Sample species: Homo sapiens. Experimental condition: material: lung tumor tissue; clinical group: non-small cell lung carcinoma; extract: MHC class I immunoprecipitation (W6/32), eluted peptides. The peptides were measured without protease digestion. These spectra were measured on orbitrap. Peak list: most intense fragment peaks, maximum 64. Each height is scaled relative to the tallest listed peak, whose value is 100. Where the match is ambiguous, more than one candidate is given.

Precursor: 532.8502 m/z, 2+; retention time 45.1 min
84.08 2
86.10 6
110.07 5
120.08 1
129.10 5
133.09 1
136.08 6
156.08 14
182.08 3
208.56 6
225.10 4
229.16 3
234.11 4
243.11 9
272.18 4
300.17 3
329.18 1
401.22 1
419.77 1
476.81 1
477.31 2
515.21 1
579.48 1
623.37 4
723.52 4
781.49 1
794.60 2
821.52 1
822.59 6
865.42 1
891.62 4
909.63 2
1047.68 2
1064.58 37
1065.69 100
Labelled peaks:
ion	m/z
y1 +H	156.08
y2 +S	243.11
b6	723.52
b7 +V	822.59
b8 +S	909.63
y2-H2O	225.10
b8-H2O	891.62
a7	794.60
imm(K-NH3)	84.08
imm(L/I)	86.10
imm(H)	110.07
Peptide matches:
1) KRILVLVSH | strong, 90%
Modifications: none; Precursor error: -0.7 ppm; Bond coverage: 3 of 8; From protein: ATP-binding cassette sub-family F member 2 (ABCF2, Q9UG63); Residues: 275-283; Protein's organism: Homo sapiens; Neutral mass: 1063.686 Da